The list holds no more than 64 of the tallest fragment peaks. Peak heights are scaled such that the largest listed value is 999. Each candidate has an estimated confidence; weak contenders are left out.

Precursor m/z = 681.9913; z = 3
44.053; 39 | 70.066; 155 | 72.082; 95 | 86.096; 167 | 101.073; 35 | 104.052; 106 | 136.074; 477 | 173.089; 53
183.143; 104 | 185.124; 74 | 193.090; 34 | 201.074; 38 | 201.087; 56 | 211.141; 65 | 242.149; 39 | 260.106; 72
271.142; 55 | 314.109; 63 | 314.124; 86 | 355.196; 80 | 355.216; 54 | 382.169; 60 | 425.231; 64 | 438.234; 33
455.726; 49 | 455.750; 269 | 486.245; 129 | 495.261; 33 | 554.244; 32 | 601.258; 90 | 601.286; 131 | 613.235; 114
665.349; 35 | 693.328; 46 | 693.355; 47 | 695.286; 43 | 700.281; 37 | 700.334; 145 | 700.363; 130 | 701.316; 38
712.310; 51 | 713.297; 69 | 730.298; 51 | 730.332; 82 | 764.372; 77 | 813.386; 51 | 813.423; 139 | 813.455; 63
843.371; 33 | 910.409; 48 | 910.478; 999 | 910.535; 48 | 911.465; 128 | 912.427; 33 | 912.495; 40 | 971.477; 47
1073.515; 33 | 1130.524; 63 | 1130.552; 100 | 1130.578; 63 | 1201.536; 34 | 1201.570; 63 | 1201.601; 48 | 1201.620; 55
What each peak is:
355.216 → y(3) +HAK
486.245 → y(4) +M
601.286 → y(5) +D
700.334 → y(6) +V
813.423 → y(7) +L
910.478 → y(8) +P
455.750 → y(8)²⁺
1073.515 → y(9) +Y
1130.578 → y(10) +G
1201.601 → y(11) +A
201.087 → b(2) +EA
730.332 → b(7)
843.371 → b(8) +L
971.477 → b(10) +AG
314.124 → b(3)-H2O
613.235 → b(6)-H2O
712.310 → b(7)-H2O
713.297 → b(7)-NH3
173.089 → a(2)
185.124 → internal LA
211.141 → internal PL
242.149 → internal LAG
260.106 → internal MQ
271.142 → internal NGV
693.328 → internal PLVDMH
70.066 → immonium P
72.082 → immonium V
86.096 → immonium L/I
101.073 → immonium Q
104.052 → immonium M
136.074 → immonium Y
Best match: EAMQNGVLAGYPLVDMHAK (confidence 99%)
Mods: none | Precursor mass error: -19.4 ppm | Matched intensity: 68% | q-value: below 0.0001 | Taxon: Limosilactobacillus reuteri | Measured neutral mass: 2042.952 Da | Order not fixed by the main ion series: E1-A2, M3-V7, H17-K19

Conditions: Recorded for this sample: organism: Lactobacillus reuteri; strain: ATCC 23272; material: cell pellet; time: 60 h growth; medium: MRS broth, anaerobic. Protein cleavage by trypsin. Spectrometer: TripleTOF 5600.